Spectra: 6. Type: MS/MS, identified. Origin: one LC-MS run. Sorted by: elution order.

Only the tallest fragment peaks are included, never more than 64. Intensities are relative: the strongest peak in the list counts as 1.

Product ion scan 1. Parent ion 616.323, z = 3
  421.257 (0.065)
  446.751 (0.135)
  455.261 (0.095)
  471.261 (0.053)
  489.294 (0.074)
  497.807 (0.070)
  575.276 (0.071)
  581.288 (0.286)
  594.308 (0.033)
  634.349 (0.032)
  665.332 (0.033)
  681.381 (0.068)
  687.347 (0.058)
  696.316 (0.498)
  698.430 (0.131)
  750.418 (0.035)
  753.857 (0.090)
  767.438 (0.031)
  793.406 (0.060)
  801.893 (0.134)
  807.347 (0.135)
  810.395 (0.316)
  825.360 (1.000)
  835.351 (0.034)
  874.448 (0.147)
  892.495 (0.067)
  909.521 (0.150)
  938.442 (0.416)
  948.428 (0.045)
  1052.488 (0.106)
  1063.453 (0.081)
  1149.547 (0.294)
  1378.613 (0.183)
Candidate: VKIKDNPNIEDC(+57.02)VFR (near certain)
Monoisotopic mass: 1845.9407 Da
Fragment annotation:
y(3) 421.257
b(8)-NH3++ 446.751
b(8)++ 455.261
internal IKDN 471.261
y(9)++ 575.276
y(4) 581.288
y(5) 696.316
b(6) 698.430
y(12)++ 753.857
y(13)-NH3++ 801.893
y(6)-H2O 807.347
y(13)++ 810.395
y(6) 825.360
y(14)++ 874.448
b(8)-NH3 892.495
b(8) 909.521
y(7) 938.442
y(8) 1052.488
y(9) 1149.547
y(11) 1378.613

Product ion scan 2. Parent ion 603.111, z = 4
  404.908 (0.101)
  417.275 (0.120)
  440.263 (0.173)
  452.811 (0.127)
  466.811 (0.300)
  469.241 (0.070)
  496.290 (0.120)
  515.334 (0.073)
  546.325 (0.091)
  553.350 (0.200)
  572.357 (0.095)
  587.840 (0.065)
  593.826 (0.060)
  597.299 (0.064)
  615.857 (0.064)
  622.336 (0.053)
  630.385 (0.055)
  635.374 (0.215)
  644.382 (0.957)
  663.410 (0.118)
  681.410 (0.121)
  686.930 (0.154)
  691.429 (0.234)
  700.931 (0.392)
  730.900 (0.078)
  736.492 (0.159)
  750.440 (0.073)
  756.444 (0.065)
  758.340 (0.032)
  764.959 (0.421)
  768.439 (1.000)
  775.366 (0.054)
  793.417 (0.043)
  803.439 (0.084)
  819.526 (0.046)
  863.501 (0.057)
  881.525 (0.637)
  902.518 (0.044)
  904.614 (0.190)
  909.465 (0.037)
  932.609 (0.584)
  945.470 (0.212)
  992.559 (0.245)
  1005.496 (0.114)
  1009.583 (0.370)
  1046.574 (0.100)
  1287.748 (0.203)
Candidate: LKAGRPIPVPNSGIQISQLGHVK (near certain)
Monoisotopic mass: 2408.4016 Da
Fragment annotation:
b(8)++ 417.275
y(4) 440.263
b(9)++ 466.811
internal PNSGI 469.241
y(9)-H2O++ 496.290
b(10)++ 515.334
y(5) 553.350
b(11)++ 572.357
internal PNSGIQ 597.299
b(13)-H2O++ 635.374
b(13)++ 644.382
y(6) 681.410
b(14)++ 700.931
y(14)-NH3++ 730.900
b(7) 736.492
y(7)-H2O 750.440
b(15)-NH3++ 756.444
b(15)++ 764.959
y(7) 768.439
y(8)-H2O 863.501
y(8) 881.525
a(9) 904.614
b(9) 932.609
y(9)-NH3 992.559
y(9) 1009.583
b(13) 1287.748

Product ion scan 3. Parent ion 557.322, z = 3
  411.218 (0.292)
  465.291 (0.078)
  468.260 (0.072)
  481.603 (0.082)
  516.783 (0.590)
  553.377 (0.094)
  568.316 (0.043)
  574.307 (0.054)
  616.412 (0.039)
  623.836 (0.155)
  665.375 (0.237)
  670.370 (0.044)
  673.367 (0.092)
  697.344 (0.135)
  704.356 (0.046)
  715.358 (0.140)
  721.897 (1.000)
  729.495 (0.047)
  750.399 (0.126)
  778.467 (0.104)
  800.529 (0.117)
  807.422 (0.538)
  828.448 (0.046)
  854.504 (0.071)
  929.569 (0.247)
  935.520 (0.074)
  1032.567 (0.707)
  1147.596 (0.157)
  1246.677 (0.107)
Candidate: VKPVVDPKGPFPFSR (near certain)
Monoisotopic mass: 1668.9352 Da
Fragment annotation:
y(8)++ 468.260
y(13)+++ 481.603
y(9)++ 516.783
y(10)++ 574.307
y(11)++ 623.836
y(12)++ 673.367
y(13)++ 721.897
y(6) 750.399
y(7) 807.422
y(8) 935.520
y(9) 1032.567
y(10) 1147.596
y(11) 1246.677

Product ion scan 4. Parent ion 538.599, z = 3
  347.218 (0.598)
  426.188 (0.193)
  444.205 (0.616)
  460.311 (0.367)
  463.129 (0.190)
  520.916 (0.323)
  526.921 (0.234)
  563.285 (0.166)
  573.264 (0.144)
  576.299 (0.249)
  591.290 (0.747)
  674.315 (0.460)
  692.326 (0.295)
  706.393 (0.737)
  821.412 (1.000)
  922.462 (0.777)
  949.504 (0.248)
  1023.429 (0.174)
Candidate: KEADFTTDDMILSK (very likely)
Monoisotopic mass: 1612.7654 Da
Fragment annotation:
b(4) 444.205
y(4) 460.311
b(5)-H2O 573.264
b(6)-H2O 674.315
b(6) 692.326
y(6) 706.393
y(7) 821.412
y(8) 922.462
b(9) 1023.429

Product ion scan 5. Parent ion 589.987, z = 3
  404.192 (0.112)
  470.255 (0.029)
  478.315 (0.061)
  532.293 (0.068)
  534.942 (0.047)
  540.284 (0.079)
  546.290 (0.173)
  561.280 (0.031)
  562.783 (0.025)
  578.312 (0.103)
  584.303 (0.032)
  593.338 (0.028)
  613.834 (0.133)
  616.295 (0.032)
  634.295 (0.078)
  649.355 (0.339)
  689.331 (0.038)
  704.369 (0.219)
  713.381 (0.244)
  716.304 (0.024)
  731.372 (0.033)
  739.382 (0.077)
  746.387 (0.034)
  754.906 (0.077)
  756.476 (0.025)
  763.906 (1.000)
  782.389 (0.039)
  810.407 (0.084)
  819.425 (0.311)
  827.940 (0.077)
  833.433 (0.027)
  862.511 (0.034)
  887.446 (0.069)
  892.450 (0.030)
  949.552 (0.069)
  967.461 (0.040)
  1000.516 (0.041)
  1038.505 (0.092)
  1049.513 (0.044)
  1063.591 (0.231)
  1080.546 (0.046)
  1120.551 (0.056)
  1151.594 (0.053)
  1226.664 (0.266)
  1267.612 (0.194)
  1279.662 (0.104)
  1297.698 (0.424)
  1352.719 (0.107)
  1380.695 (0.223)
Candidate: LQTQAYNSLRDAFLK (near certain)
Monoisotopic mass: 1766.9315 Da
Fragment annotation:
y(9)++ 532.293
p-NH3+++ 584.303
y(5) 593.338
y(10)++ 613.834
y(11)++ 649.355
y(12)-H2O++ 704.369
y(12)++ 713.381
y(13)-H2O++ 754.906
y(13)++ 763.906
y(14)-NH3++ 819.425
y(14)++ 827.940
y(7) 862.511
y(8) 949.552
y(9) 1063.591
y(10) 1226.664
y(11)-H2O 1279.662
y(11) 1297.698

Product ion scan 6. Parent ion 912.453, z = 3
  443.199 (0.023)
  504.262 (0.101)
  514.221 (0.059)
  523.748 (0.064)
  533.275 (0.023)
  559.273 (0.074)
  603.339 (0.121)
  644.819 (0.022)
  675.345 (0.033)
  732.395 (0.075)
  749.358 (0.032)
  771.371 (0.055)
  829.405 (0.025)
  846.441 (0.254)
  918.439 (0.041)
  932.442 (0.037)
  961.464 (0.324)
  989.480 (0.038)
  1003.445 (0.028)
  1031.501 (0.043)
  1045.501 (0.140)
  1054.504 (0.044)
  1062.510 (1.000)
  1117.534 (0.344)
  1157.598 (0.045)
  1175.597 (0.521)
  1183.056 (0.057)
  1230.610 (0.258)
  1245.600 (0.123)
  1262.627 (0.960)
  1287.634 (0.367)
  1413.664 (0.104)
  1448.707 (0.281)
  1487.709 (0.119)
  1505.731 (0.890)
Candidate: NAEQAKEFAGAIGWSLTDNEVSELR (near certain)
Monoisotopic mass: 2734.3198 Da
Fragment annotation:
b(4) 443.199
b(5) 514.221
b(10)++ 523.748
b(11)++ 559.273
y(5) 603.339
y(6) 732.395
b(7) 771.371
y(7)-NH3 829.405
y(7) 846.441
b(8) 918.439
y(8) 961.464
b(9) 989.480
y(9)-NH3 1045.501
y(9) 1062.510
b(11) 1117.534
y(10)-H2O 1157.598
y(10) 1175.597
b(12) 1230.610
y(11)-NH3 1245.600
y(11) 1262.627
b(13) 1287.634
y(12) 1448.707
y(13)-H2O 1487.709
y(13) 1505.731

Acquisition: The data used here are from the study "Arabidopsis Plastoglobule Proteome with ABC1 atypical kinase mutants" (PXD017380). The sample comes from Arabidopsis thaliana. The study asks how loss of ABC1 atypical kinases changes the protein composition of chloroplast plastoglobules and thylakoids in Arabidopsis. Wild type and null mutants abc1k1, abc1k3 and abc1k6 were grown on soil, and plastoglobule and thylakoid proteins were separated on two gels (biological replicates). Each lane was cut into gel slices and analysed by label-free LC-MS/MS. Thylakoids pelleted from leaf homogenate; plastoglobules released by sonication and floated on sucrose, lyophilized; SDS-PAGE, lanes cut into 7 or 9 slices, in-gel trypsin digestion; label-free nano-LC-MS/MS on Q Exactive. Experimental condition: strain: Col-0; time: 2.5 weeks growth; medium: soil, 16 hour photoperiod. Digestion was done with trypsin. The measurements were made on Q Exactive.